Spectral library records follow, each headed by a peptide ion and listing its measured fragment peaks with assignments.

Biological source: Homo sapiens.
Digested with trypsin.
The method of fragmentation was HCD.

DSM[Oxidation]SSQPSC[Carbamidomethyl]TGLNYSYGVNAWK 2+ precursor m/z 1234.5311
171.755	3	?
182.613	3	?
188.811	3	?
209.828	3	?
232.510	3	?
316.186	3	?
326.494	4	?
332.089	8	b3-H2O
333.191	14	y2
350.101	13	b3
404.226	6	y3
437.132	15	b4
488.144	14	?
506.156	16	b5-H2O
518.271	17	y4
523.178	4	?
524.162	4	b5
598.189	3	?
599.181	4	?
634.211	21	b6-H2O
652.222	8	b6
674.358	21	y6
690.954	5	?
728.249	4	?
768.003	7	?
837.423	4	y7
874.672	4	?
905.457	7	?
908.922	18	y16 2+
909.910	5	?
924.453	20	y8
1002.502	14	?
1087.521	7	y9
1131.552	5	?
1201.557	16	y10
1230.617	6	?
1371.667	17	y12
1472.732	12	y13
1473.714	5	?
1787.912	22	?
1798.808	5	y16-H2O
1816.833	100	y16
Confidence: very high, 99%